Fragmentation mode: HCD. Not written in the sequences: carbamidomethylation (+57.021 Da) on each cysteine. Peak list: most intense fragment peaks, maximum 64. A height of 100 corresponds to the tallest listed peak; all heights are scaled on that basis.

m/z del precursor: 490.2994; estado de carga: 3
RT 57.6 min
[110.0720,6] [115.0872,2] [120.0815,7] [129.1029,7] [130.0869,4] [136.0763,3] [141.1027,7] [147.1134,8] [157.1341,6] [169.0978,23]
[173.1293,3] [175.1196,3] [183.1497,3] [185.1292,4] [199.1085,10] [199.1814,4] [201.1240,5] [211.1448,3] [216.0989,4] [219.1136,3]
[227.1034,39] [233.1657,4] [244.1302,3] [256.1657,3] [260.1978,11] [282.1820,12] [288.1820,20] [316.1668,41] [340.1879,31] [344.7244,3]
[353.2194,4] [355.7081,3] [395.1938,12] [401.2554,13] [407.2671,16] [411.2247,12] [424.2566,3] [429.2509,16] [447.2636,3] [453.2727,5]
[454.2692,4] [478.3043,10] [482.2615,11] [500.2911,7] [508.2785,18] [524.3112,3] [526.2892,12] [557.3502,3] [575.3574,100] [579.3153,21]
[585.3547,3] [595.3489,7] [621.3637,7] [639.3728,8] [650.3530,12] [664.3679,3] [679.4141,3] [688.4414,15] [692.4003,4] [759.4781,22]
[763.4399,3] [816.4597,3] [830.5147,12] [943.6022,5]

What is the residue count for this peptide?
Length: 14 residues.

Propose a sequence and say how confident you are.
ISVPELAALPAFLK
Assignment confidence: 99%
Also possible: none

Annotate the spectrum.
{"immonium F": 120.0815, "y1-18": 129.1029, "y1-17": 130.0869, "int(PA-28)": 141.1027, "y1": 147.1134, "int(LA-28)": 157.1341, "int(PA)": 169.0978, "a2": 173.1293, "int(LP-28)": 183.1497, "int(LA)": 185.1292, "int(PE-28)": 199.1085, "b2": 201.1240, "int(LP)": 211.1448, "int(AF)": 219.1136, "int(PE)": 227.1034, "int(LAA)": 256.1657, "y2": 260.1978, "b3-18": 282.1820, "y5^2": 288.1820, "int(PAF)": 316.1668, "int(PEL)": 340.1879, "y6^2": 344.7244, "int(AALP)": 353.2194, "y3": 407.2671, "int(PELA)": 411.2247, "int(LPAF)": 429.2509, "y4": 478.3043, "int(PELAA)": 482.2615, "b5-18": 508.2785, "b5": 526.2892, "y5": 575.3574, "y11^2": 585.3547, "int(PELAAL)": 595.3489, "b6-18": 621.3637, "b6": 639.3728, "y6": 688.4414, "b7-18": 692.4003, "y7": 759.4781, "b8-18": 763.4399, "y8": 830.5147, "y9": 943.6022}

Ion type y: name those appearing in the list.
y1, y2, y3, y4, y5, y6, y7, y8, y9 and y11.

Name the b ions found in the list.
b2, b5 and b6.

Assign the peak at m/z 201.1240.
m/z 201.1240 is labelled b2, which refers to the first 2 residues (IS), charge 1+.

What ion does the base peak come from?
The identity of the m/z 575.3574 peak is y5: the last 5 residues (PAFLK), charge 1+.